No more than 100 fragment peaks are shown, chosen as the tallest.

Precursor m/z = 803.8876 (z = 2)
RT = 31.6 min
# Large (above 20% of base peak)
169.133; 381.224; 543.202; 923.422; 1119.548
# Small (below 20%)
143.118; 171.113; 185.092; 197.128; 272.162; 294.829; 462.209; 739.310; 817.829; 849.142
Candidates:
1. GLTTDPVPTGGDDPHK, good, 90%
Monoisotopic mass: 1605.7635 Da
Error: -1.8 ppm
Matched intensity: 84%
Precursor neutral mass: 1605.761 Da
Annotation: [(143.118, "a2+"), (169.133, "int PV-CO"), (171.113, "b2+"), (197.128, "int PV"), (272.162, "b3+"), (381.224, "y3+"), (462.209, "y9++"), (543.202, "int PTGGDD"), (923.422, "y9+"), (1119.548, "y11+")]

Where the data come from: Sample details: organism: Mycobacterium smegmatis; material: cell lysate immunoprecipitate; treatment: anti-FLAG pull-down; time: 12 h growth. Enzyme: trypsin. The instrument in this experiment was orbitrap; ions were fragmented by HCD.